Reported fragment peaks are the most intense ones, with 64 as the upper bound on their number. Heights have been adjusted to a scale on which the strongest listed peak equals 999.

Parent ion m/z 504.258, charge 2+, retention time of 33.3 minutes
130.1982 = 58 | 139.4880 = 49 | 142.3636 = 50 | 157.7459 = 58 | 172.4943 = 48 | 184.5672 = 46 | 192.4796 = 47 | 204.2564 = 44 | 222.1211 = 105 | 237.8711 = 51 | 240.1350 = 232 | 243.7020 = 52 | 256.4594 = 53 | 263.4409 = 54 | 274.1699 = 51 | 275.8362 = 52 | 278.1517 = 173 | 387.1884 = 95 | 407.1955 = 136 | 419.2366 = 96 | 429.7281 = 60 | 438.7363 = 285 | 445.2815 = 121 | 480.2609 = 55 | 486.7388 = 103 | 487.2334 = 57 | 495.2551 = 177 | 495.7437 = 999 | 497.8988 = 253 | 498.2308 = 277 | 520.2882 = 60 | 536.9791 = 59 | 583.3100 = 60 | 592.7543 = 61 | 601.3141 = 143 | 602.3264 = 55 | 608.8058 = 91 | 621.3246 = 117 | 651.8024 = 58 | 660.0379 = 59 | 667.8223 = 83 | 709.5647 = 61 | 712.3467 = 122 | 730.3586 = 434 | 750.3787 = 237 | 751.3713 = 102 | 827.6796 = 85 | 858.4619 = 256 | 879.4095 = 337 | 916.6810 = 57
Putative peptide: KEETIEKM
Confidence in the match: high
Modified residues: none | Theoretical neutral mass: 1006.5005 Da | Bonds covered: 7 of 7 | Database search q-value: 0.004 | Protein: Large ribosomal subunit protein uL24 (RPL26, P61254) | Taxon: Homo sapiens | Neutral mass: 1006.501 Da
What each peak is: 495.7437 p-NH3++; 730.3586 b6+; 879.4095 y7+; 858.4619 b7+; 750.3787 y6+; 240.1350 b2-H2O+; 495.2551 p-H2O++; 278.1517 y2+; 601.3141 b5+; 407.1955 y3+; 712.3467 b6-H2O+; 621.3246 y5+; 387.1884 b3+; 520.2882 y4+; 583.3100 b5-H2O+; 429.7281 b7++

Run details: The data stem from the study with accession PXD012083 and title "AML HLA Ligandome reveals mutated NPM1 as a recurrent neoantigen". Organism(s): Homo sapiens. Sample conditions: material: peripheral blood mononuclear cells; clinical group: acute myeloid leukemia; extract: HLA-bound peptides (immunoprecipitation). These are peptides measured without any protease digest. Ion dissociation was performed by CID.